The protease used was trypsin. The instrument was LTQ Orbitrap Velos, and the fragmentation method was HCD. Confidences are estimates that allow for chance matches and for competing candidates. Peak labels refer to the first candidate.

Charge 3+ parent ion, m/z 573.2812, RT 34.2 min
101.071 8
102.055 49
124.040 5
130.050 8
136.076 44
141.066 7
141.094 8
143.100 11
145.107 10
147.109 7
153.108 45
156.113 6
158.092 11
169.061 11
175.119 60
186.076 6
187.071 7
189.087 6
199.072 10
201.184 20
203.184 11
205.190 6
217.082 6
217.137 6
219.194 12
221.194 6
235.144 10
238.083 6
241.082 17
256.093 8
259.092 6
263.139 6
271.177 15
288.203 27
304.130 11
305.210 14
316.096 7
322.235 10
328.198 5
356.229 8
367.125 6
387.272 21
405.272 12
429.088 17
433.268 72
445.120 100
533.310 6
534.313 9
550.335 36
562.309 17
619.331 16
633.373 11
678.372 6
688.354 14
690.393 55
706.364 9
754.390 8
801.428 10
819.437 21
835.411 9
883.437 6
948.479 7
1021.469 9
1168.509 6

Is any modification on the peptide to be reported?
Yes. Mods: an iTRAQ 8-plex tag on the N-terminus and oxidation on M8.

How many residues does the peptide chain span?
The peptide is 12 residues long.

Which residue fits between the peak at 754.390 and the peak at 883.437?
The gap is 129.047, which matches glutamate (E), residue mass 129.043.

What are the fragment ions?
m/z 175.119: y1
m/z 288.203: y2
m/z 387.272: y3
m/z 550.335: y4
m/z 754.390: y6
m/z 883.437: y7
m/z 433.268: b1
m/z 562.309: b2
m/z 619.331: b3
m/z 706.364: b4
m/z 835.411: b5
m/z 1021.469: b7
m/z 1168.509: b8
m/z 158.092: y1-NH3
m/z 271.177: y2-NH3
m/z 533.310: y4-NH3
m/z 633.373: y5-CH4SO
m/z 690.393: y6-CH4SO
m/z 819.437: y7-CH4SO
m/z 948.479: y8-CH4SO
m/z 688.354: b4-H2O
m/z 405.272: a1
m/z 534.313: a2
m/z 678.372: a4
m/z 101.071: imm Q
m/z 102.055: imm E
m/z 136.076: imm Y
m/z 305.210: whole tag

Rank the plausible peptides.
(itraq8)-QEGSEEGM(ox)YVLR
Assignment confidence: high, 99%
Alternative assignments: none close